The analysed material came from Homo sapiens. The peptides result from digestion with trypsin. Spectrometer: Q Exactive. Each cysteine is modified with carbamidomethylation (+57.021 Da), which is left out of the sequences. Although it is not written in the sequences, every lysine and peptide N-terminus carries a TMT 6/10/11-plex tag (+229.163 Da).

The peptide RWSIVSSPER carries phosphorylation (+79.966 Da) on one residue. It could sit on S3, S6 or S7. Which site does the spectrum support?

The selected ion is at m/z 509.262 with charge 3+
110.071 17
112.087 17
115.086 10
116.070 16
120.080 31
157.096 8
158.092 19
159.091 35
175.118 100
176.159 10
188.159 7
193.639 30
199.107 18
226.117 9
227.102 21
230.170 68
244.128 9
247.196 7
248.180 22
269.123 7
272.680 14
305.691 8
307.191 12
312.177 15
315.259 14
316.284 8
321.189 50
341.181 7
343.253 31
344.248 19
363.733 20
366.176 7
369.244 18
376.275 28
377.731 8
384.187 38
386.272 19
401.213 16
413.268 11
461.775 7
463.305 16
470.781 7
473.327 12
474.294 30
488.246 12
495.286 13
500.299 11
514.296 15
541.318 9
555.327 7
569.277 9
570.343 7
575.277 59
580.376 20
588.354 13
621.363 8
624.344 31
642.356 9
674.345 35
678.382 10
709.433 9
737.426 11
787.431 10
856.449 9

Placement on S3 fits y5 at 575.277, y6 at 674.345 and y7 at 787.431; placement on S6 does not. Checked against y4 at 488.246, y5 at 575.277 and y6 at 674.345: S3 fits, no fit for S7. The modification sits at S3, so the peptide is RWS(ph)IVSSPER.

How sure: secure
Peak labels: y1 at 175.118 | tag ion at 230.170 | y5 at 575.277 | b3-H3PO4^2 at 321.189 | y3-NH3 at 384.187 | immonium W at 159.091 | y6 at 674.345 | b1^2 at 193.639 | b1 at 386.272 | y1-NH3 at 158.092 | immonium R-NH3 at 112.087 | y3 at 401.213 | b7-H3PO4^2 at 514.296 | y4 at 488.246 | y7 at 787.431 | y8-H3PO4 at 856.449 | b4-H3PO4^2 at 377.731 | b2-NH3 at 555.327 | b6-H3PO4^2 at 470.781